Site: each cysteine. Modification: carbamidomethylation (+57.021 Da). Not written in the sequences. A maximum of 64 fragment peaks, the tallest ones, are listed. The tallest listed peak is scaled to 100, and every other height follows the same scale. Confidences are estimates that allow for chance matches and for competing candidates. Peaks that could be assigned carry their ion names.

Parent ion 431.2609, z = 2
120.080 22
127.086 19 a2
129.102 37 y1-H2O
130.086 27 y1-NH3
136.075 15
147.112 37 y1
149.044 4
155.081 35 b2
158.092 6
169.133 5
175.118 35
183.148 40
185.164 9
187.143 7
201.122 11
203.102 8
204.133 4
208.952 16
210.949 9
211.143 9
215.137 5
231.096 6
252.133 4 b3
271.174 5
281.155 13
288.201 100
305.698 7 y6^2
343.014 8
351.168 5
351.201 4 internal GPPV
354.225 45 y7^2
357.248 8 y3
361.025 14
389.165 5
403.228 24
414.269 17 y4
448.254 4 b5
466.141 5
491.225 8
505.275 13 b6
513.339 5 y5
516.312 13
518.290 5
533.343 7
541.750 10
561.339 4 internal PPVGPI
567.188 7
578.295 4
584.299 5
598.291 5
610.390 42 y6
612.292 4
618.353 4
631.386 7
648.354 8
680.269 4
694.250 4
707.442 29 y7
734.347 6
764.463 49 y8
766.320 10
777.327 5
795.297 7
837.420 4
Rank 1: PGPPVGPIK
P(correct): 0.99
PTMs: none
Calculated monoisotopic mass: 860.5120 Da
Mass error: -5.5 ppm
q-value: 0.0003
From protein: Titin (Ttn, A2ASS6)
Residues: 18006-18014
Measured neutral mass: 860.507 Da

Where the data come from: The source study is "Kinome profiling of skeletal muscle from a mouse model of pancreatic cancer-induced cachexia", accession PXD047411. The analysed material came from Mus musculus. The sample: strain: C57BL/6J; material: quadriceps muscle; extract: multiplexed kinase inhibitor bead enrichment. The digesting enzyme was trypsin. Precursors were fragmented using HCD; instrument: Q Exactive HF.